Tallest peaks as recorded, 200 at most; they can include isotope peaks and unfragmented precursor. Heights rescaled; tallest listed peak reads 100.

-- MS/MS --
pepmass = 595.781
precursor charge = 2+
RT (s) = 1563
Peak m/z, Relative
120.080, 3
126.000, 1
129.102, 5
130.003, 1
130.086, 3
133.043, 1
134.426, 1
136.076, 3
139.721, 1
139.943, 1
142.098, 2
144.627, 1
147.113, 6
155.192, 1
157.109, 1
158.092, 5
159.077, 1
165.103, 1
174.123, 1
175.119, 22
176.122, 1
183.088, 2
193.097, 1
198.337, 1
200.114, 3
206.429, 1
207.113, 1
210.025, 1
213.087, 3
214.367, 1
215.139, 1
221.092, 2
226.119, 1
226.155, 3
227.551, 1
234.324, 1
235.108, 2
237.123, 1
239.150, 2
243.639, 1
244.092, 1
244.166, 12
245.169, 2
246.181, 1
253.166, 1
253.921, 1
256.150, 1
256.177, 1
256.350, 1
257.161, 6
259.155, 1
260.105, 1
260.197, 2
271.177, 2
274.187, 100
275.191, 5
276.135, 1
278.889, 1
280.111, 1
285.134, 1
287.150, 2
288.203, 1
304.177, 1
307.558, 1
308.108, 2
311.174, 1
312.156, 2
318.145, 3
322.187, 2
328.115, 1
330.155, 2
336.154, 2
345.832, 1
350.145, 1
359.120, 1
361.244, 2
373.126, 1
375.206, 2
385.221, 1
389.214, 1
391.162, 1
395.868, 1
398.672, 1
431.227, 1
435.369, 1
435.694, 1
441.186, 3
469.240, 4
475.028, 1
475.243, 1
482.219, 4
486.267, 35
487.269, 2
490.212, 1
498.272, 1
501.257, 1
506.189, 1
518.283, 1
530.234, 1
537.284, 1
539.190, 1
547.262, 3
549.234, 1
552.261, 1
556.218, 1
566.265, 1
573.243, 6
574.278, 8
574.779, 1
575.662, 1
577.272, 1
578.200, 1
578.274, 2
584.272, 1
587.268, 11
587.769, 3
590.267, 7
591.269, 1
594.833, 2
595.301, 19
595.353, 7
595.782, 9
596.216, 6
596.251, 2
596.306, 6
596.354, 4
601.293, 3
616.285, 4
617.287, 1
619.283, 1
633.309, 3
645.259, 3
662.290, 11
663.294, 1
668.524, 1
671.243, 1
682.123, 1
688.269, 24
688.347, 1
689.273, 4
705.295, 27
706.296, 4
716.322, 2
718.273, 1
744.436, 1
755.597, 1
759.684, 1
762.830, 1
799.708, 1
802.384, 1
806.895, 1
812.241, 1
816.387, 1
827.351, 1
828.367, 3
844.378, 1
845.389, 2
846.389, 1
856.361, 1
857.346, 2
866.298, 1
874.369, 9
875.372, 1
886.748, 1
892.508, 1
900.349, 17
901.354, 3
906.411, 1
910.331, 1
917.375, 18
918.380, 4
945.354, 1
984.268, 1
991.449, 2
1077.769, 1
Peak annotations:
  120.080 immonium F
  157.109 y1-H2O
  158.092 y1-NH3
  175.119 y1
  176.122 y1 isotope
  200.114 b1
  213.087 int. DP
  243.639 y4++
  244.092 int. QD
  256.177 y2-H2O
  257.161 y2-NH3
  274.187 y2
  275.191 y2 isotope
  276.135 int. FQ
  312.156 int. PDV
  328.115 int. DDP
  330.155 b2-NH3
  359.120 int. QDD
  389.214 y3
  391.162 int. FQD
  469.240 y4-NH3
  475.243 b3
  486.267 y4
  487.269 y4 isotope
  506.189 int. FQDD
  573.243 b4-NH3
  584.272 y5-NH3
  587.268 prec-NH3++
  587.769 prec-NH3++ isotope
  590.267 b4
  591.269 b4 isotope
  595.782 prec++
  601.293 y5
  688.269 b5-NH3
  689.273 b5-NH3 isotope
  705.295 b5
  706.296 b5 isotope
  716.322 y6
  827.351 y7-NH3
  844.378 y7
  900.349 b7-NH3
  901.354 b7-NH3 isotope
  917.375 b7
  918.380 b7 isotope
  991.449 y8
Leading candidate: (carb)-RFQDDPDVR
Confidence: 99%
Intensity explained: 60% | Bonds covered: 8 of 8 | Protein match: Ras GTPase-activating protein 3 (RASA3, Q14644) | Position in protein: 466-474 | Species: Homo sapiens | Residues whose order the peaks leave open: none

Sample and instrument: Sample source (organism): Homo sapiens. Sample details: clinical group: histologically normal; time: adult; material: CD4+ T cells; extract: basic reversed-phase peptide fractionation; method: basic reversed-phase fractionation, LTQ Orbitrap Elite; fraction: 03. The peptides come from proteins digested with trypsin. Ion dissociation was performed by HCD.